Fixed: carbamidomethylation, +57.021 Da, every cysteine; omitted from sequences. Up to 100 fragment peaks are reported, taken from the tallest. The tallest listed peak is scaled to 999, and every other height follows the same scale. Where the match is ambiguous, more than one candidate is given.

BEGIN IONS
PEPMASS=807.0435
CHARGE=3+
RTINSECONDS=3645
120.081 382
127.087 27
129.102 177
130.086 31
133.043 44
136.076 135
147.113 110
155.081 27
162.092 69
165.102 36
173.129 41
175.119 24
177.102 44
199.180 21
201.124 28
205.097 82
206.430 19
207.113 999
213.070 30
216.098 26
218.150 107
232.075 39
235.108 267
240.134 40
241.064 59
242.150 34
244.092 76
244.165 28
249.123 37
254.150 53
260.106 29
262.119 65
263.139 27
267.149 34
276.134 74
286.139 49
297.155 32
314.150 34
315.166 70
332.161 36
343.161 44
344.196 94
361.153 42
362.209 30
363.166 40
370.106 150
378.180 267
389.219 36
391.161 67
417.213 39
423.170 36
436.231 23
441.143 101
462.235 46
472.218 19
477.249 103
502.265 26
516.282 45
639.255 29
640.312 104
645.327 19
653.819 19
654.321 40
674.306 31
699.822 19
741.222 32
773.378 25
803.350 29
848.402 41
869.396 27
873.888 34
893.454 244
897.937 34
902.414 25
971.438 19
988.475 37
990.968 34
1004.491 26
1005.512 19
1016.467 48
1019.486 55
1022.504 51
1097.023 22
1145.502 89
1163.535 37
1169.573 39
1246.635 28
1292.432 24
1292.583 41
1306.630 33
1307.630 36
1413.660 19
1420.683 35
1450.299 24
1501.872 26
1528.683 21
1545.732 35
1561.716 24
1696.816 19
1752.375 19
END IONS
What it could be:
#1 SFFGGEVFQNHFEPGVYVCAK (confidence 0.99)
Formula: C113H155N27O31S
Precursor mass error: -0.7 ppm
Share of listed intensity explained: 68%
Cleavages seen: 15 of 20
Source protein: Methionine-R-sulfoxide reductase B1 (MSRB1, Q9NZV6)
Species: Homo sapiens
Matched peaks: {"207.113": "a2", "120.081": "Imm-F", "235.108": "b2", "378.180": "y3", "893.454": "y8", "129.102": "y1-H2O", "136.076": "Imm-Y", "147.113": "y1", "218.150": "y2", "640.312": "y5", "477.249": "y4", "205.097": "internal FG", "244.092": "internal GGE", "276.134": "internal FQ", "391.161": "internal FGGE", "262.119": "internal FGG", "1019.486": "y18++", "254.150": "internal PGV", "1022.504": "y9", "286.139": "internal GEV", "516.282": "internal PGVYV", "133.043": "Imm-C(cam)", "177.102": "internal FG-CO", "343.161": "internal GGEV", "361.153": "y3-NH3", "848.402": "y14++", "1169.573": "y10", "232.075": "internal CA", "417.213": "internal PGVY", "423.170": "internal YVC", "1307.630": "y11 iso1", "1420.683": "y12", "897.937": "y15++", "990.968": "y17++", "1306.630": "y11", "130.086": "y1-NH3", "362.209": "internal VYV", "260.106": "internal VC", "201.124": "y2-NH3", "127.087": "internal PG-CO", "155.081": "internal PG", "263.139": "internal VY", "1004.491": "y9-H2O", "653.819": "y11++"}

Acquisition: The sample is from Homo sapiens. Fragmentation was carried out by HCD.